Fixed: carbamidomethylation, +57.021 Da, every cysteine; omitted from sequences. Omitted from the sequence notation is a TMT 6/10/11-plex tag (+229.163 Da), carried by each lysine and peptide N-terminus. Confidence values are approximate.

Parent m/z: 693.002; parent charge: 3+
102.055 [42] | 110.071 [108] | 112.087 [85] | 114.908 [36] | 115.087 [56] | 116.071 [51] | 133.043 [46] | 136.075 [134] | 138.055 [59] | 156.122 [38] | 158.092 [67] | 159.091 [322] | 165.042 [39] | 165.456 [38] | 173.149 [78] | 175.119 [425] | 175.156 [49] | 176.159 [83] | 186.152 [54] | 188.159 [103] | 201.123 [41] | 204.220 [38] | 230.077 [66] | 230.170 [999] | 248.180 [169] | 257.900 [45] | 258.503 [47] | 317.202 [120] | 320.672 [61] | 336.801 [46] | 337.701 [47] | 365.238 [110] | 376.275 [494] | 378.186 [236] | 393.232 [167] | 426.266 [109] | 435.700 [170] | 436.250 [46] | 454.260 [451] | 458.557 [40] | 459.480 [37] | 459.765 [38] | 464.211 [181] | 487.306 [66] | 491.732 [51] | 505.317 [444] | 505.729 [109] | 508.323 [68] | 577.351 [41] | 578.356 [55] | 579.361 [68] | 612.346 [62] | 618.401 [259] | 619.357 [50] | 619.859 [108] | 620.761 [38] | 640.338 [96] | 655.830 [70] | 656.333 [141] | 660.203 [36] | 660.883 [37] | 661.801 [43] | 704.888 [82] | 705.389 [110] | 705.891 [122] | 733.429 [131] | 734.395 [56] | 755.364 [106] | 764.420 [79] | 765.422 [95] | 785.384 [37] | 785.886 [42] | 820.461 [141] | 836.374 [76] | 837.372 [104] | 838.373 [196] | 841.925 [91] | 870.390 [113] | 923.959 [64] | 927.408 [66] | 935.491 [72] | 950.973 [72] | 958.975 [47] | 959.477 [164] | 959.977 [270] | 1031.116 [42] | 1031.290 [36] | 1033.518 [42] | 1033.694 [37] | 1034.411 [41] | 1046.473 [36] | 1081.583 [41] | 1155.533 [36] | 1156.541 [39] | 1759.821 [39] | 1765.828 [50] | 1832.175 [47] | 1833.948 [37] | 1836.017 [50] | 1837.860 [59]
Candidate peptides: {"SHWDDGTNDSDLEK": 0.99}
Theoretical neutral mass: 2075.9802 Da
Backbone bonds with an ion: 12 of 13
Protein: Microtubule-associated protein 1A (Map1a, Q9QYR6)
Residues: 2073-2086
Precursor neutral mass: 2075.984 Da
Annotated peaks: 102.055 -> Imm-E, 110.071 -> Imm-H, 159.091 -> Imm-W, 230.170 -> tag ion, 317.202 -> b1, 320.672 -> b3++, 376.275 -> y1, 378.186 -> b4++, 426.266 -> a2, 435.700 -> b5++, 436.250 -> b2-H2O, 454.260 -> b2, 464.211 -> b6++, 487.306 -> y2-H2O, 505.317 -> y2, 505.729 -> b7-H2O++, 612.346 -> a3, 618.401 -> y3, 620.761 -> b9-NH3++, 640.338 -> b3, 733.429 -> y4, 755.364 -> b4, 820.461 -> y5, 870.390 -> b5, 927.408 -> b6, 935.491 -> y6

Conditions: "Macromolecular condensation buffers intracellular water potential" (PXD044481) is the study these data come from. Derived from Mus musculus. The sample: material: primary lung fibroblasts; tmt channels: control, hypoosmotic, hyperosmotic, low temperature, high temperature (duplicates) mixed in one run. The sample was digested using trypsin. Acquired on Q Exactive with HCD.